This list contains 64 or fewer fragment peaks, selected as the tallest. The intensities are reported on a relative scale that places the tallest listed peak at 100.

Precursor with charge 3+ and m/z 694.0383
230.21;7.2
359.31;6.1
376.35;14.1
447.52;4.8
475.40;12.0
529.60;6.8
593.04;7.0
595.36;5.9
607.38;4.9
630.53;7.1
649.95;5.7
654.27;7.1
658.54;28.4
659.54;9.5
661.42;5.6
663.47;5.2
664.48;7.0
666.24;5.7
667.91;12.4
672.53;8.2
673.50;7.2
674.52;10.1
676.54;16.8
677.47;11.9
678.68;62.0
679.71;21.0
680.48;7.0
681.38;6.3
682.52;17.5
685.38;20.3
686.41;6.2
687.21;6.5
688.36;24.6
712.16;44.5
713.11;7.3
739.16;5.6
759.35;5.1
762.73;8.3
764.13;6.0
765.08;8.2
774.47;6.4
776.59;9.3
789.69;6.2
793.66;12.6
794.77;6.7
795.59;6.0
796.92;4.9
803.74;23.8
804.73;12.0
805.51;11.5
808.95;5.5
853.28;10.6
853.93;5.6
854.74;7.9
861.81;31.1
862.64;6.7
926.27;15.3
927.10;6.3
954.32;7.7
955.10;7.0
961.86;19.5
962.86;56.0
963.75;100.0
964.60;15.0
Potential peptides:
1) (+229.16)-ELGEYGLQAYTEVK(+229.16), carrying a sodium ion in place of a proton (+21.982 Da) at an undetermined site	0.90
Observed mass: 2079.093 Da
Peak annotations:
- y1, 376.35
- y2, 475.40
- b3, 529.60
- b4, 658.54
- b4 iso1, 659.54
- precursor-H2O^3, 688.36
- y10^2, 712.16
- y11^2, 776.59
- b12^2, 803.74
- b13^2 or y13-NH3^2, 853.28
- y13^2, 861.81
- y6, 961.86

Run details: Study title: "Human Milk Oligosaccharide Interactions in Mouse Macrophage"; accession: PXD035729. Source species: Mus musculus. Experimental condition: strain: RAW 264.7; material: macrophage cells; extract: streptavidin enrichment of probe-crosslinked proteins. Cleavage enzyme: trypsin. The spectra were recorded with CID fragmentation. Expect fragment mass errors of up to 0.5 m/z.